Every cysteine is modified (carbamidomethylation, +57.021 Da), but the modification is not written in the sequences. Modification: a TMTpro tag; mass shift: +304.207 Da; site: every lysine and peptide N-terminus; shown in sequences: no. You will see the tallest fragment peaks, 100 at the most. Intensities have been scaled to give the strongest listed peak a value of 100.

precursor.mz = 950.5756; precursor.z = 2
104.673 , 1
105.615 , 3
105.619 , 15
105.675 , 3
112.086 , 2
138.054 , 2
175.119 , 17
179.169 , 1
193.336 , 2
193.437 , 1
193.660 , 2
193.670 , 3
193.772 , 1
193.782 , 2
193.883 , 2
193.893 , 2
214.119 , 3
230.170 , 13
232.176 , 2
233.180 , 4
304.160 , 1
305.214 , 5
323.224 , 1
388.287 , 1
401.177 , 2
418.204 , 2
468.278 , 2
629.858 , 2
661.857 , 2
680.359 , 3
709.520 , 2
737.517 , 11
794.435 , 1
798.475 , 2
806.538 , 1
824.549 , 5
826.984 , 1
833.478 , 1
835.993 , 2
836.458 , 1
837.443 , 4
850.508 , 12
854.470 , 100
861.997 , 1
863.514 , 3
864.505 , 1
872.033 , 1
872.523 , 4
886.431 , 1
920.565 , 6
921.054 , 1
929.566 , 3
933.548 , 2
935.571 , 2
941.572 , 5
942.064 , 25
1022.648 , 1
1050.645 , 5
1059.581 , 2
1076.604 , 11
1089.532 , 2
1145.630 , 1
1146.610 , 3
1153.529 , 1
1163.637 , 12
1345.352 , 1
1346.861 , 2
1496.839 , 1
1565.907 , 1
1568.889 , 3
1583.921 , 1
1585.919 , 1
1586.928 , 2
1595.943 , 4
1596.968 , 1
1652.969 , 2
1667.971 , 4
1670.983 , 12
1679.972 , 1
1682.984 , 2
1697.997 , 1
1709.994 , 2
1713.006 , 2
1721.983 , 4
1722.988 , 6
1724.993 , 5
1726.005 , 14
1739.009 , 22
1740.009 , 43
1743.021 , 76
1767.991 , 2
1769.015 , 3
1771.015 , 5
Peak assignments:
m/z 942.064: prec-NH3++
m/z 175.119: y1
m/z 850.508: y4
m/z 1163.637: y7
m/z 737.517: b1
m/z 1076.604: y6
m/z 305.214: tag ion
m/z 824.549: b2
m/z 941.572: prec-H2O++
m/z 1050.645: b4
m/z 863.514: b7++
m/z 1146.610: y7-NH3
m/z 709.520: a1
m/z 112.086: immonium R-NH3
m/z 1059.581: y6-NH3
m/z 418.204: y3
m/z 401.177: y3-NH3
m/z 304.160: y2
m/z 806.538: b2-H2O
m/z 1022.648: a4
m/z 1145.630: y7-H2O
m/z 833.478: y4-NH3
Proposed peptide: KSPEKNER
Estimated probability: 0.99
Calculated monoisotopic mass: 1899.1359 Da
Bonds covered: 6 of 7
From protein: Interferon-induced, double-stranded RNA-activated protein kinase (EIF2AK2, P19525)
Species: Homo sapiens
Residues whose order the peaks leave open: P3-E4

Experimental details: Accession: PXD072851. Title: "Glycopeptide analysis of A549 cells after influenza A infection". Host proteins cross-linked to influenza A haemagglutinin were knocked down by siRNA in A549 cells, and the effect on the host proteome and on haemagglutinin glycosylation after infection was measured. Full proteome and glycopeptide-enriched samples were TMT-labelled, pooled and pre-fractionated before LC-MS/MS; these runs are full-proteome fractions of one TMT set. Cells lysed in strong lysis buffer, trypsin digestion, TMT labelling, glycopeptide enrichment with phenylboronic acid beads (glyco proteome), off-line pre-fractionation, nano-LC-MS/MS on Orbitrap (Q Exactive Plus / Exploris 480). The sample: organism: Homo sapiens; influenza A virus; strain: A549; material: cells; fraction: F13. Peptides were generated by digestion with trypsin. The peptide ions were fragmented by HCD.